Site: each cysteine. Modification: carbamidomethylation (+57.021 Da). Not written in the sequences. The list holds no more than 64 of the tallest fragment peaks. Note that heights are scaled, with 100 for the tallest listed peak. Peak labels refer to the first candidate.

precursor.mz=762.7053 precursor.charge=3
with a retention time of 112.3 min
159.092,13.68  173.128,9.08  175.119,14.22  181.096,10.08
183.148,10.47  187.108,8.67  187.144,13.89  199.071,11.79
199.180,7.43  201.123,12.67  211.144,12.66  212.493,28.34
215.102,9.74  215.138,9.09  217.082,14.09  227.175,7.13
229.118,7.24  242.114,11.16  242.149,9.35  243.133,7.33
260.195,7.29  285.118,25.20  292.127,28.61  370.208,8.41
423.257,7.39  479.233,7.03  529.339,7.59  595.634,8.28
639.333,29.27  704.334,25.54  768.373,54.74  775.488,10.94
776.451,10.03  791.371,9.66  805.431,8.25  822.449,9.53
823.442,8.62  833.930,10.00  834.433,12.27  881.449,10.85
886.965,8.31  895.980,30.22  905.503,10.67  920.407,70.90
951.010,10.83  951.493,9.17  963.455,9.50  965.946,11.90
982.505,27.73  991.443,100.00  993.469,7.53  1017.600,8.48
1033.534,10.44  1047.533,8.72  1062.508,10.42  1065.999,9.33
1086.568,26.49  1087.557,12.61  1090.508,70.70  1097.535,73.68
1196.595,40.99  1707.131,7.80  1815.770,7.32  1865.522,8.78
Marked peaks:
| m/z | ion |
|---|---|
| 991.443 | b8 |
| 1097.535 | y9 |
| 920.407 | b7 |
| 1090.508 | b9 |
| 768.373 | y6 |
| 1196.595 | y10 |
| 639.333 | y5 |
| 292.127 | a2 |
| 982.505 | y8 |
| 704.334 | b5 |
| 217.082 | int(SE) |
| 187.144 | int(TL-CO) |
| 201.123 | int(EV-CO) |
| 199.071 | int(SE-H2O) |
| 881.449 | y7 |
| 1062.508 | a9 |
| 215.102 | int(VD) |
| 791.371 | b6 |
| 215.138 | int(TL) |
| 187.108 | int(VS) |
| 423.257 | y3 |
| 243.133 | int(LE) |
| 260.195 | y2 |
| 229.118 | int(EV) |
Match: [+43.0058]-EFREVSEAVVDTLESEYLK, very strong, 99%
Share of listed intensity explained: 59%
Cleavages seen: 12 of 18

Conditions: Biological source: Homo sapiens. Conditions of this sample: material: lung tissue; clinical group: lung adenocarcinoma tumor; method: nanoLC-MS/MS, Q Exactive Plus, data-dependent, label-free. The digesting enzyme was trypsin. The spectra were recorded with HCD fragmentation.